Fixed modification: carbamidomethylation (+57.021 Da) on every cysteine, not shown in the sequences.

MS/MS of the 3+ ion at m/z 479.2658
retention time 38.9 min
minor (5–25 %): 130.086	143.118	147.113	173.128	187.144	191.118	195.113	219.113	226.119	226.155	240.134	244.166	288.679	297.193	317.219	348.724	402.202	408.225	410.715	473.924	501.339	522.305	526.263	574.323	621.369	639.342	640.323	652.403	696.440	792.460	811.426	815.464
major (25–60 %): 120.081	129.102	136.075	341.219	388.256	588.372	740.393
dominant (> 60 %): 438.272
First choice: KEKEEGFSLAGLK
Posterior probability: 0.99
Other candidates: none in contention
Mods: none
Formula: C64H106N16O21
Monoisotopic mass: 1434.7718 Da
Precursor mass error: +2.6 ppm
Explained intensity: 32%
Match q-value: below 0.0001
Species: Toxoplasma gondii
Measured neutral mass: 1434.776 Da
Peak labels:
m/z 120.081: imm. F
m/z 129.102: y1-18
m/z 130.086: y1-17
m/z 147.113: y1
m/z 240.134: b2-18
m/z 317.219: y3
m/z 388.256: y4
m/z 501.339: y5
m/z 588.372: y6
m/z 792.460: y8

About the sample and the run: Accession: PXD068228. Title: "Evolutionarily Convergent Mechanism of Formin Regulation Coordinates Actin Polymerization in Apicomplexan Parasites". The analysed material came from Toxoplasma gondii ME49. Sample details: strain: ME49; extract: in-gel tryptic digest. Protein digestion was performed with trypsin. MS/MS acquired on Orbitrap Eclipse.